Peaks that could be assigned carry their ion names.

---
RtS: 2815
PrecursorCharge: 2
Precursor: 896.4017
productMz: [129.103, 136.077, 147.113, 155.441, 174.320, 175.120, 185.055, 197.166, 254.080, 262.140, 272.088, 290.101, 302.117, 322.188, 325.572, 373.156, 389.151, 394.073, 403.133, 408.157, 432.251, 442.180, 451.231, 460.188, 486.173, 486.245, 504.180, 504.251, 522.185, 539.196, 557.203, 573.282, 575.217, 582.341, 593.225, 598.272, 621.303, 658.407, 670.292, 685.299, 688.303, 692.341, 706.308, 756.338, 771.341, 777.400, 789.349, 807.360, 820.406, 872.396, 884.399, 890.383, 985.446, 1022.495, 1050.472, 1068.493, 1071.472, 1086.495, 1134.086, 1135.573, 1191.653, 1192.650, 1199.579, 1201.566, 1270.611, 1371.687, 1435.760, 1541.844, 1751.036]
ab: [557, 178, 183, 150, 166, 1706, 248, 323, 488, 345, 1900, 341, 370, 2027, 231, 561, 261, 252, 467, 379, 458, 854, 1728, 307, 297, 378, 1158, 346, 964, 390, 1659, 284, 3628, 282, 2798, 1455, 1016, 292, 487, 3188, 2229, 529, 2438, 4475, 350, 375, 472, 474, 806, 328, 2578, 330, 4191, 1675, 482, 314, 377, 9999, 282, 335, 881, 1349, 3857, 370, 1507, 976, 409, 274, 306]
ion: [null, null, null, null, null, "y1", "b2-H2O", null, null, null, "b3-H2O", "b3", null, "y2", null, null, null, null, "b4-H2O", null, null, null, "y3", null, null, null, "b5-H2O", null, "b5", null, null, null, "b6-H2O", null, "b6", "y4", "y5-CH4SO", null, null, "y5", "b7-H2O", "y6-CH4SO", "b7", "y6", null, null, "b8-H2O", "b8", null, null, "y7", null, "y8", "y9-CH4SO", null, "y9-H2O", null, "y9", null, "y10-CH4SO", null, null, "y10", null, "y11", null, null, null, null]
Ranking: {"DSSMTAITTQASM[Oxidation]EFR": "99%"}
Mods: oxidation on M13
Formula: C72H118N20O29S2
Calculated mass: 1790.7815 Da
Explained intensity: 76%
Bonds covered: 12 of 15
From protein: Ral GTPase-activating protein subunit beta (RALGAPB, Q86X10)
Location: 468-483
Order not shown by the fragments: D1-S3, M4-T5

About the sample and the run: Sample species: Homo sapiens. Protease for the digest: trypsin. Fragmentation mode: HCD.